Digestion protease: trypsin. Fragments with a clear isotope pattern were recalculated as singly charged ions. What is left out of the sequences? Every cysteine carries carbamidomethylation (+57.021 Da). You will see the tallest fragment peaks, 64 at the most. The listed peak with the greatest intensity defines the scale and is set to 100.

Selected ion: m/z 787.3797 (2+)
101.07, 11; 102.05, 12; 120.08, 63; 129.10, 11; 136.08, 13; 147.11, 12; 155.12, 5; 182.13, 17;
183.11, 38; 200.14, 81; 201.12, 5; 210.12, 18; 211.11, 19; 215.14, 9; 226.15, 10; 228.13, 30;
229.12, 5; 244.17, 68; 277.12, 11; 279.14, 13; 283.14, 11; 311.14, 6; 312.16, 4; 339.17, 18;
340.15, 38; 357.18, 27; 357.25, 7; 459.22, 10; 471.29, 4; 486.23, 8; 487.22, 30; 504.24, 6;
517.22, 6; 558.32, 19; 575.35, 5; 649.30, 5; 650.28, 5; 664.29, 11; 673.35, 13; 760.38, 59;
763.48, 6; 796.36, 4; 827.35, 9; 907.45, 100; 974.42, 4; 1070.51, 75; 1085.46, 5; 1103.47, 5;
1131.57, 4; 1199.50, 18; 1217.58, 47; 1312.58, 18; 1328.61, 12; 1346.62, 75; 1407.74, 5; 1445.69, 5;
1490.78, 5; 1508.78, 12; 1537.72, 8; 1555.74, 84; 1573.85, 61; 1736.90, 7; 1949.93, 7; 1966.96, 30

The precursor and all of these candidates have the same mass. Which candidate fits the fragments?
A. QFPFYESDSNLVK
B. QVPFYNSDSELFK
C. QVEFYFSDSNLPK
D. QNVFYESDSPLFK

Select C (QVEFYFSDSNLPK). Ion matches (b and y): 2 for A, 4 for B, 16 for C and 2 for D.

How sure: high
Matched peaks: y1 = 147.11, y2 = 244.17, y3 = 357.25, y4 = 471.29, y5 = 558.32, y6 = 673.35, y7 = 760.38, y8 = 907.45, y9 = 1070.51, y10 = 1217.58, y11 = 1346.62, y12 = 1445.69, b2 = 228.13, b3 = 357.18, b4 = 504.24, b9 = 1103.47, y1-H2O = 129.10, y2-H2O = 226.15, y11-H2O = 1328.61, b2-H2O = 210.12, b2-NH3 = 211.11, b3-H2O = 339.17, b3-NH3 = 340.15, b4-H2O = 486.23, b4-NH3 = 487.22, b5-H2O = 649.30, b5-NH3 = 650.28, b6-H2O = 796.36, b9-H2O = 1085.46, b10-H2O = 1199.50, b11-H2O = 1312.58, a1 = 101.07, a2 = 200.14, int(VE-CO) = 201.12, int(VE) = 229.12, int(EF) = 277.12, int(FY-CO) = 283.14, int(FY) = 311.14, E immonium = 102.05, F immonium = 120.08, Y immonium = 136.08